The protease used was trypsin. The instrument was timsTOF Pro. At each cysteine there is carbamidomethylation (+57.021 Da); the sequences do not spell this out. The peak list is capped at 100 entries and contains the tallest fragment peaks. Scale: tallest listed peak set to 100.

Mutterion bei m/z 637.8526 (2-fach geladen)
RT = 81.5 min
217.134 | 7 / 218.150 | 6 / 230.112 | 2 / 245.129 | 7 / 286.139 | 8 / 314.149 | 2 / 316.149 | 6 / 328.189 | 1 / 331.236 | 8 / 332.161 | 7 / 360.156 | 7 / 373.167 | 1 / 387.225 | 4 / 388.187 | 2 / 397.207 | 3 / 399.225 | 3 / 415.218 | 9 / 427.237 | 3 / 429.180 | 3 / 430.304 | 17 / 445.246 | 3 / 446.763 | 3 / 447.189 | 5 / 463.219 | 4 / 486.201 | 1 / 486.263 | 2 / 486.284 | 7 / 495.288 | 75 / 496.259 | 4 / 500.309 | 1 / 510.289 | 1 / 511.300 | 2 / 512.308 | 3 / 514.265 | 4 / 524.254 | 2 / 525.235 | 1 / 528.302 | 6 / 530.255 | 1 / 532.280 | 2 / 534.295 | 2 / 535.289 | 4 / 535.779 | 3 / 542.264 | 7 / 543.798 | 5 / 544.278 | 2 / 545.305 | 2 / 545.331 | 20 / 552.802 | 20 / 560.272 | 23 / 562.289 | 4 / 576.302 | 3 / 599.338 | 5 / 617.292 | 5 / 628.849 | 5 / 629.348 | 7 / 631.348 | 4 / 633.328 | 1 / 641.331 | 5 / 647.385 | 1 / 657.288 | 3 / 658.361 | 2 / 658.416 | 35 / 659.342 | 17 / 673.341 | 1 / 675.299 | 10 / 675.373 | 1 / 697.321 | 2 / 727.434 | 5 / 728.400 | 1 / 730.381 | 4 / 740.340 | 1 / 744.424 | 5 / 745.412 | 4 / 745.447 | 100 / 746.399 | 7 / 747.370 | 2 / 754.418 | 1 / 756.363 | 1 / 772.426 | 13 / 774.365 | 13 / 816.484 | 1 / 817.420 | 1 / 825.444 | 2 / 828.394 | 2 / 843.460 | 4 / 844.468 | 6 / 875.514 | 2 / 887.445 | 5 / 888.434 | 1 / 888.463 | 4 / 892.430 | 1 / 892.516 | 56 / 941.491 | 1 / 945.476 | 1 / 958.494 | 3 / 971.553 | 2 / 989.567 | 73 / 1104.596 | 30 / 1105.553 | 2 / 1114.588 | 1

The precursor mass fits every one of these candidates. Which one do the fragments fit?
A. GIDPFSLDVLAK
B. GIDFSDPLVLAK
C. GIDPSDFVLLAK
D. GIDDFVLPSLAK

Answer: A, GIDPFSLDVLAK.

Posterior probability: 0.99
Explained peaks:
- y7, 745.447
- y9 2+, 495.288
- y9, 989.567
- y8, 892.516
- y6, 658.416
- y10, 1104.596
- int PFSLD, 560.272
- y5, 545.331
- y10 2+, 552.802
- int PFSLDV, 659.342
- y4, 430.304
- int SLDV, 415.218
- y3, 331.236
- b3, 286.139
- int PFS, 332.161
- p-NH3 2+, 629.348
- int DPF, 360.156
- int PF, 245.129
- y9-H2O 2+, 486.284
- int PF-CO, 217.134
- y5-NH3, 528.302
- y2, 218.150
- int SLD, 316.149
- y7-H2O, 727.434
- b6, 617.292
- p-H2O 2+, 628.849
- y10-H2O 2+, 543.798
- int DPFS, 447.189
- b7, 730.381
- int FSLD, 463.219
- y8 2+, 446.763
- int DVLA, 399.225
- int PFSL, 445.246
- int PFS-H2O, 314.149
- y9-H2O, 971.553
- int LDV, 328.189
- b5, 530.255